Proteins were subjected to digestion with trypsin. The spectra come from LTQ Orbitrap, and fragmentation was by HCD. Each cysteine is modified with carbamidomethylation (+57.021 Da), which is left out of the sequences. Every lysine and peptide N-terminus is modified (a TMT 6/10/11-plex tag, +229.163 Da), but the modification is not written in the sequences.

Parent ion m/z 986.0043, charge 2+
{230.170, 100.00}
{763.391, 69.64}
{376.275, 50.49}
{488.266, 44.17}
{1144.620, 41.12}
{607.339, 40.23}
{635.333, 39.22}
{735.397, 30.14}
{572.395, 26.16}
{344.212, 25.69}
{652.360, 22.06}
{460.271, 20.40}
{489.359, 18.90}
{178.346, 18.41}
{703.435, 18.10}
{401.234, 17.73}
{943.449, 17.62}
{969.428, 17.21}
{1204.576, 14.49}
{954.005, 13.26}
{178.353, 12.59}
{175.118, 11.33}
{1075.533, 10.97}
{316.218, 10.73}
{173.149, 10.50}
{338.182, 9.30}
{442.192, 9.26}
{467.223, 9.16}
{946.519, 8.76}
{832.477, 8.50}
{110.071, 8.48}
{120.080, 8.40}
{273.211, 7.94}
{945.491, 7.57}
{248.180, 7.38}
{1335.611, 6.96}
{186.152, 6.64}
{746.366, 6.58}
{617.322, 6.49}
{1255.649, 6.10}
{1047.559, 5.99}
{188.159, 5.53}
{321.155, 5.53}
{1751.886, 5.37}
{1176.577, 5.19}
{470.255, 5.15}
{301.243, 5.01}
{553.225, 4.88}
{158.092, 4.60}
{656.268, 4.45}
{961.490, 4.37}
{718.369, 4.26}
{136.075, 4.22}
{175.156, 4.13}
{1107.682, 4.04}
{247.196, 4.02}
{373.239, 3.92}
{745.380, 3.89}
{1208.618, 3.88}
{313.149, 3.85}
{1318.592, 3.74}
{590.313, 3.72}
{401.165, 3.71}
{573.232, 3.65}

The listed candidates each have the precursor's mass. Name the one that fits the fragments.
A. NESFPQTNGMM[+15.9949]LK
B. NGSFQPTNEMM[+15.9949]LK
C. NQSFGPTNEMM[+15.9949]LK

B, peptide NGSFQPTNEMM[+15.9949]LK. A count of matched b and y ions gives 5 for A, 12 for B and 9 for C.

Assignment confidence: good
Interpreted peaks:
- 120.080: immonium F
- 230.170: whole tag
- 313.149: PTN internal
- 316.218: a1
- 344.212: b1
- 373.239: a2
- 376.275: y1
- 401.234: b2
- 442.192: PTNE internal
- 460.271: a3
- 470.255: b3-H2O
- 488.266: b3
- 489.359: y2
- 572.395: y3-CH4SO
- 573.232: PTNEM internal
- 607.339: a4
- 617.322: b4-H2O
- 635.333: b4
- 703.435: y4-CH4SO
- 735.397: a5
- 745.380: b5-H2O
- 746.366: b5-NH3
- 763.391: b5
- 832.477: y5-CH4SO
- 946.519: y6-CH4SO
- 954.005: precursor-CH4SO 2+
- 961.490: b7
- 1075.533: b8
- 1144.620: y8-CH4SO
- 1176.577: a9
- 1204.576: b9
- 1208.618: y8
- 1318.592: b10-NH3
- 1335.611: b10